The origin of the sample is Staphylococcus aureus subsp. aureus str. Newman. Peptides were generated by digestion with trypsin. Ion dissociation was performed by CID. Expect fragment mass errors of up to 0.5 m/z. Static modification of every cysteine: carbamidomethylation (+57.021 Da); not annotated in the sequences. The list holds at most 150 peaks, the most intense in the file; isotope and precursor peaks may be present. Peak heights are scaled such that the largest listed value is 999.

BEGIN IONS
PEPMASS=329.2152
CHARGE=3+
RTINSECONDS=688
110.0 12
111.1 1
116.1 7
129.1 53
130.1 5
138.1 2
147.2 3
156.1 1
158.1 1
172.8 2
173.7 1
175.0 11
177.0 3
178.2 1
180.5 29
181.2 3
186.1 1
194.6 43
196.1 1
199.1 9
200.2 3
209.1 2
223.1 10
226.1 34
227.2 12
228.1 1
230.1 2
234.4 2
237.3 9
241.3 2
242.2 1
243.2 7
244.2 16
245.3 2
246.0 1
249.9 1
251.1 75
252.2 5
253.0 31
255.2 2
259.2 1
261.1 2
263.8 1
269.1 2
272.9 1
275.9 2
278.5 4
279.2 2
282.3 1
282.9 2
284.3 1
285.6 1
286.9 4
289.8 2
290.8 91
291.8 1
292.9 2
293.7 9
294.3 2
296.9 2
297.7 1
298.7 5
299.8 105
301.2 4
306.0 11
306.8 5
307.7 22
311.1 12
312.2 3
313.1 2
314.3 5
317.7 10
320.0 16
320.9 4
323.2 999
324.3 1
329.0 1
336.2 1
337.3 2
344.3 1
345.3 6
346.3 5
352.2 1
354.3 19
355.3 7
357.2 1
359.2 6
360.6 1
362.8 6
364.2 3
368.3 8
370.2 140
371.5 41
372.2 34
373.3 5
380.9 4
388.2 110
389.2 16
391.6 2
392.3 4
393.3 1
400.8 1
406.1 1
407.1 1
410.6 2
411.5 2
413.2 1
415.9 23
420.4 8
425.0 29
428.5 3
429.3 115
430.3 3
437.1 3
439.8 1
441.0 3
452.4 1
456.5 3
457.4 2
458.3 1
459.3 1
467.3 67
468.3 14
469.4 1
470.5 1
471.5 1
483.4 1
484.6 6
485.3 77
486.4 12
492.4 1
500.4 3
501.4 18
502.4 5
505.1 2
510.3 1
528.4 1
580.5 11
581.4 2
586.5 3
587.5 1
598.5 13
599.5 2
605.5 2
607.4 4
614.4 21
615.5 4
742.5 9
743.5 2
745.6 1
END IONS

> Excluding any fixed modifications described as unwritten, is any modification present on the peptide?
No, none.

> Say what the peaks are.
485.3 y4; 299.8 y5++ +I; 425.0 y7++ +IH; 388.2 b3 +HIH; 194.6 b3++; 614.4 b5 +IL; 307.7 b5++; 129.1 y1-H2O; 226.1 y2-H2O; 290.8 y5-H2O++; 415.9 y7-H2O++; 370.2 b3-H2O; 323.2 p-H2O+++; 389.2 b3 isotope; 486.4 y4 isotope; 615.5 b5 isotope

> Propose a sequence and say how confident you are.
HIHILKPK
Probability: 0.99
Runners-up: none

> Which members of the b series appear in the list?
b3 and b5.